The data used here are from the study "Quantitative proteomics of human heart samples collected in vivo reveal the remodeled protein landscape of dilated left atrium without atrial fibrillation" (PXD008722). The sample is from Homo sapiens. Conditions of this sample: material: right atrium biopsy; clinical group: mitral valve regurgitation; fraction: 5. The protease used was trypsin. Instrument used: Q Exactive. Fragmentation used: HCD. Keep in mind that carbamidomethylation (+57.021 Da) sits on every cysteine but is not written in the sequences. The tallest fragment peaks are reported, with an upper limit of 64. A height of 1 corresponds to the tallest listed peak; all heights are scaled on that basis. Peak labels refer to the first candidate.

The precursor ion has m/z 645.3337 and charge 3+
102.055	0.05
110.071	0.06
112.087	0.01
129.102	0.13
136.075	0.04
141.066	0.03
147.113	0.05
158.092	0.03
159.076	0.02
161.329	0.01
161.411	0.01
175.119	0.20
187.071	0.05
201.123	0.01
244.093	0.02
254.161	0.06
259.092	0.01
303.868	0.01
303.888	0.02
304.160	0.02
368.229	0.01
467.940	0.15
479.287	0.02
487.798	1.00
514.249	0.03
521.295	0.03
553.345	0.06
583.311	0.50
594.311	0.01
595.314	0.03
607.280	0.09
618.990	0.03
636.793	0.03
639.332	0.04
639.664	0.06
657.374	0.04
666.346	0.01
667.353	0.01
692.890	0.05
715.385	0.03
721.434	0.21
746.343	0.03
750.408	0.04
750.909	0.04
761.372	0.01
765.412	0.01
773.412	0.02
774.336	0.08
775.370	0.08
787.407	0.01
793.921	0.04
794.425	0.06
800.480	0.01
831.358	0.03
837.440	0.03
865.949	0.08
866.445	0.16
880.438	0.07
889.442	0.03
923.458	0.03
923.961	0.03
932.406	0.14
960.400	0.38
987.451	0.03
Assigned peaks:
ion	m/z
y1 +R	175.119
y5	553.345
y7 +PA	721.434
y9(2+) +PR	487.798
y17(3+)	583.311
b2 +AD	187.071
b3 +G	244.093
b9	831.358
b10 +E	960.400
b12(2+) +PR	607.280
b16(2+)	775.370
b18(2+) +PI	880.438
y1-NH3	158.092
y3-NH3	368.229
y9-NH3(2+)	479.287
y12-NH3(2+)	657.374
y13-NH3(2+)	692.890
y14-NH3(2+)	750.408
y15-NH3(2+)	793.921
y16-NH3(2+)	837.440
y17-NH3(2+)	865.949
y18-NH3(2+)	923.458
a2	159.076
a10	932.406
precursor-H2O(3+)	639.332
internal PR	254.161
imm. E	102.055
imm. R-NH3	112.087
precursor-H2O(3+) 13C	639.664
y14-NH3(2+) 13C	750.909
y15-NH3(2+) 13C	794.425
y17-NH3(2+) 13C	866.445
y18-NH3(2+) 13C	923.961
Peptide matches: {"ADGSSDAAREPRPAPAPIR": "fairly high, 90%"}
Modified residues: none | Chemical formula: C80H132N28O28 | Calculated mass: 1932.9766 Da | Precursor mass error: +1.4 ppm | Intensity explained: 78% | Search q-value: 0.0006 | Protein: Troponin I, cardiac muscle (TNNI3, P19429) | Neutral mass: 1932.979 Da